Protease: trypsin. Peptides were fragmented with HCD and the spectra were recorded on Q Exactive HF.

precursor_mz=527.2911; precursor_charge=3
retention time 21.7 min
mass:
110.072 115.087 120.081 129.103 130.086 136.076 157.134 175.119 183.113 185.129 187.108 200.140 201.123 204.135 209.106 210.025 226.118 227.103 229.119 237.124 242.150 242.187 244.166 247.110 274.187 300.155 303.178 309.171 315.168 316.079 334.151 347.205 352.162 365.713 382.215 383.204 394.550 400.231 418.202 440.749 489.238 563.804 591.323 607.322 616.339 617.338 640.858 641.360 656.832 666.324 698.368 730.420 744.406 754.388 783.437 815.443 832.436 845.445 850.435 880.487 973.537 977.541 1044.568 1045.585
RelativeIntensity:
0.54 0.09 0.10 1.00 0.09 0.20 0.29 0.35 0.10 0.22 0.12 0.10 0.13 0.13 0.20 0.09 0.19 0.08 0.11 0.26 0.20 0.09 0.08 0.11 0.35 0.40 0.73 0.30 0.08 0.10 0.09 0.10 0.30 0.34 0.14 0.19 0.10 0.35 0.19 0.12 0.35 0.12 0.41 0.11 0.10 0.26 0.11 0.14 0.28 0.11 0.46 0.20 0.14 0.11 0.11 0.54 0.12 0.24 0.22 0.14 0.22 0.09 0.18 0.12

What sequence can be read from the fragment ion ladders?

The 3+ precursor at m/z 527.2911 corresponds to a neutral mass of 1578.851 Da.

y series, reading in from the C-terminus, initial value water plus a proton (19.018):
y1 175.119: +156.101 = R
y? 303.178: +128.059 = maybe Q, or A + G; order not shown
y? 418.202: +115.024 = maybe D
y? 489.238: +71.036 = A
y? 617.338: +128.100 = K
y? 730.420: +113.082 = L/I
y? 845.445: +115.025 = D
y? 973.537: +128.092 = K
y? 1044.568: +71.031 = A
Step from the final y ion to the whole peptide (MH+): 535.29 = a gap, not read here

b series | from N-terminus | start H+ (1.007):
b2 185.129: +184.122 = maybe A + L/I; order not shown
b3 300.155: +115.026 = D
b? 607.322: +307.167 = a gap, not read here
b? 850.435: +243.113 = maybe D + K, or G + W; order not shown

Joining the ladders at b 300.155 and y 1044.568: 236.14 = maybe H + V; order not shown

From these steps alone: <184.122>D<236.14>AKDLKA<115.024><128.059>R. L = Leu or Ile.

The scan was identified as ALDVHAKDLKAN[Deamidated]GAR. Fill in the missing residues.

184.122 Da is AL, whose residues add up to 184.121.
236.14 Da is VH, whose residues add up to 236.127.
115.024 Da is N[Deamidated], whose residues add up to 115.027.
128.059 Da is GA, whose residues add up to 128.059.
Total: 1578.848 Da calculated, 1578.851 Da from the precursor.

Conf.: very strong, 99%
Identified fragments:
110.072 Imm-H
157.134 a2+
175.119 y1+
185.129 b2+
200.140 internal-AK
201.123 internal-LD-CO
229.119 internal-LD
242.187 internal-LK
300.155 b3+
303.178 y3+
309.171 y6++
315.168 internal-AKD
352.162 internal-DVH
365.713 y7++
418.202 y4+
489.238 y5+
591.323 y11++
607.322 b6+
617.338 y6+
640.858 y12++
641.360 y12++ iso1
698.368 y13++
730.420 y7+
832.436 b8-H2O+
845.445 y8+
850.435 b8+
973.537 y9+
1044.568 y10+